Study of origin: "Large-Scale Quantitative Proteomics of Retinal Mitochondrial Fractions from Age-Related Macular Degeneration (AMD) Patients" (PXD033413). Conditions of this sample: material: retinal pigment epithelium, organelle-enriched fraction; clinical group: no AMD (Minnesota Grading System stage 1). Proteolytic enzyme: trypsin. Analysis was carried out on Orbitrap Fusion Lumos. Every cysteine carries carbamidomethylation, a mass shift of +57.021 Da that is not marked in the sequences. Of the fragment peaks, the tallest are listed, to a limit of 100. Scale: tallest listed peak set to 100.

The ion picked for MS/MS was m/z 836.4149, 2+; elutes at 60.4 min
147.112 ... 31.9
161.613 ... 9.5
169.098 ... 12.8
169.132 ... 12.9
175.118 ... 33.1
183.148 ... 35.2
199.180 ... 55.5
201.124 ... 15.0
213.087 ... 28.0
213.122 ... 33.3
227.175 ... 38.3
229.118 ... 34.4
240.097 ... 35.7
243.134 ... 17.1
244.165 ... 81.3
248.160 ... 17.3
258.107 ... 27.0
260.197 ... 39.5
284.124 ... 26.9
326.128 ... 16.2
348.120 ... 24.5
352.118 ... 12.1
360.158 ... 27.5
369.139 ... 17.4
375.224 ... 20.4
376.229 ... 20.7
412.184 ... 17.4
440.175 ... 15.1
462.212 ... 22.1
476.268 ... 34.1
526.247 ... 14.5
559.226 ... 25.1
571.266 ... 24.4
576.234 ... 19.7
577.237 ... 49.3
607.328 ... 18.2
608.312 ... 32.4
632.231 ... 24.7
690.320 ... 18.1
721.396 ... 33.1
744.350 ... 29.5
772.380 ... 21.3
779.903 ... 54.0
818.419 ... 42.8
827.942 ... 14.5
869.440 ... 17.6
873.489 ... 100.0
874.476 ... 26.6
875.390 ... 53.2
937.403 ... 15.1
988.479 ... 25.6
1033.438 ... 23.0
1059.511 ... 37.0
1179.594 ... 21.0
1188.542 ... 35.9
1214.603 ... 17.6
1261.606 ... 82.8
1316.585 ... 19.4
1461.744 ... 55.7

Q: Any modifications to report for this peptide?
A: No, none.

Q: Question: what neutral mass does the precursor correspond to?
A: Neutral mass = 2 × (m/z − 1.00728) = 1670.815 Da.

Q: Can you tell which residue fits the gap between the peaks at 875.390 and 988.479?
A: That is a gap of 113.089, so it matches leucine or isoleucine (L/I) (residue mass 113.084).

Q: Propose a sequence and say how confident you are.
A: LLEQEALMEQQDPK (very strong, 99%)

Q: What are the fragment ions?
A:
147.112	y1+
199.180	a2+
227.175	b2+
244.165	y2+
744.350	y6+
875.390	y7+
988.479	y8+
1059.511	y9+
1188.542	y10+

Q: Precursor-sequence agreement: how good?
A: The calculated m/z is 836.4165, so the error is -2.0 ppm.